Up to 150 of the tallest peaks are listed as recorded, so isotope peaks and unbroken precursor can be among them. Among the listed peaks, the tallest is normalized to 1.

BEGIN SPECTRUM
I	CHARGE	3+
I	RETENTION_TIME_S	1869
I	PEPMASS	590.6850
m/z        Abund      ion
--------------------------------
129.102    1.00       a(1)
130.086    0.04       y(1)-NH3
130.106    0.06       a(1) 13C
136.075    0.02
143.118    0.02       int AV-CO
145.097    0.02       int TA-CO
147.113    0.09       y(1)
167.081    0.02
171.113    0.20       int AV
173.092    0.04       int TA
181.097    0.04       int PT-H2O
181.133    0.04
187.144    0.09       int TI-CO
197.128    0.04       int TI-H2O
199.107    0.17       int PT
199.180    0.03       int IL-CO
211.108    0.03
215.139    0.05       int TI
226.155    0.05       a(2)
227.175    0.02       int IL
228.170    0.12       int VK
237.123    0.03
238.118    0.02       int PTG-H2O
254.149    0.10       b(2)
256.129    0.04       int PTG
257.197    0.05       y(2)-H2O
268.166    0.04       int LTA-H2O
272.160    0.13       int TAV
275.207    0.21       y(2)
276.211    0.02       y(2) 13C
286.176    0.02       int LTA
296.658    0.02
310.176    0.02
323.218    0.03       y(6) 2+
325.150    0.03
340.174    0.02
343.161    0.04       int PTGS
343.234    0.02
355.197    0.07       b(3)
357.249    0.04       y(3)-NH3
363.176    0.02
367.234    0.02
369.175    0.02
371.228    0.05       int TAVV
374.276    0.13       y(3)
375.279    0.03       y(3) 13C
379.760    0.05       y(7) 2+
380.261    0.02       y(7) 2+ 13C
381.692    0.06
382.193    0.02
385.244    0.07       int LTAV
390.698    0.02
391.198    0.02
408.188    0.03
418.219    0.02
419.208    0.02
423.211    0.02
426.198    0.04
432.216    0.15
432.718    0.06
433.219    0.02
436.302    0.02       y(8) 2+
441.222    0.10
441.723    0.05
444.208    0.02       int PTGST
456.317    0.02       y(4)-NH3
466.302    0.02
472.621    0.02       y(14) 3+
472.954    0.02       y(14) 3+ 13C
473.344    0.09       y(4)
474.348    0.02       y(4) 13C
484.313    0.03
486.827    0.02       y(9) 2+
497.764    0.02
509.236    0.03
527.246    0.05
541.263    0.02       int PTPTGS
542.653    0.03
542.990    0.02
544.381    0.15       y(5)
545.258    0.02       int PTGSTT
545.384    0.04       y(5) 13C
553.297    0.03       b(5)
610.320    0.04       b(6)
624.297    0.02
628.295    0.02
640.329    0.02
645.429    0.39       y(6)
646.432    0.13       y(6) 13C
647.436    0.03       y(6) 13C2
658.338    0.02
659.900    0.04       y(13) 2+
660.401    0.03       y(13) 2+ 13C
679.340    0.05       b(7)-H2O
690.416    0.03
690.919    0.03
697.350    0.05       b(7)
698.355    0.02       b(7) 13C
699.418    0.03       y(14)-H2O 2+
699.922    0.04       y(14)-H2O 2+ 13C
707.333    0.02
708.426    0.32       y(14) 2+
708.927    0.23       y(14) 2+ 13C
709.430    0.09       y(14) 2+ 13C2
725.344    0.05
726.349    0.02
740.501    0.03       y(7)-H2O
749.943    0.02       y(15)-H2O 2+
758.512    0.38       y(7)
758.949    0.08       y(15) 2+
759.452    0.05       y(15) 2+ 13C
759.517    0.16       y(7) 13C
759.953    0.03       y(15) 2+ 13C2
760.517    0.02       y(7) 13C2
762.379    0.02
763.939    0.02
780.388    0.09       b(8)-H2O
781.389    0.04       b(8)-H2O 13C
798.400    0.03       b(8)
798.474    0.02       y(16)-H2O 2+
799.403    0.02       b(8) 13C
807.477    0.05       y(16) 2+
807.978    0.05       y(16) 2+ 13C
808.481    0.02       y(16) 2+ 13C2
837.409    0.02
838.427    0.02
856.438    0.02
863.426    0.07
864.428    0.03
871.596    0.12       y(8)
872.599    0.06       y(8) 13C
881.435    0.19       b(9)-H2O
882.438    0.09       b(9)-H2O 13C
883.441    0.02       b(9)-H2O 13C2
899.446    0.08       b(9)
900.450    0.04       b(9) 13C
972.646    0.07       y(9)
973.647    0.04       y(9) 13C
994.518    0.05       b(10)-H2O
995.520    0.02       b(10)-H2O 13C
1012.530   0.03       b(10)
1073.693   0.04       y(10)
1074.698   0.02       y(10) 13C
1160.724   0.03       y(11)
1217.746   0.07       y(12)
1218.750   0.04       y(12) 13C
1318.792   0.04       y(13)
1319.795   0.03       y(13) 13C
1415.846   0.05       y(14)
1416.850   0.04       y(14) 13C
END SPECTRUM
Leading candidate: [Carbamidomethyl]-VPTPTGSTTILTAVVKK
Confidence in the match: medium, 80%
Could also be: something unlisted (very low, 20%)

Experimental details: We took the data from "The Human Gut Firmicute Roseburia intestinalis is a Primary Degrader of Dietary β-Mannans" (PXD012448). The sample under study is from Roseburia intestinalis L1-82. Mid-exponential cultures; bead-beating lysis, TCA precipitation, SDS-PAGE cut into five slices, in-gel tryptic digestion, C18 ZipTip desalting; nanoLC-MS/MS on Q Exactive; MaxQuant label-free quantification. Recorded for this sample: strain: L1-82; genome: PRJNA30005; medium: YCFA with 0.5% glucose; time: mid-exponential phase. The digest was prepared with trypsin. Recorded with HCD fragmentation (instrument: Q Exactive).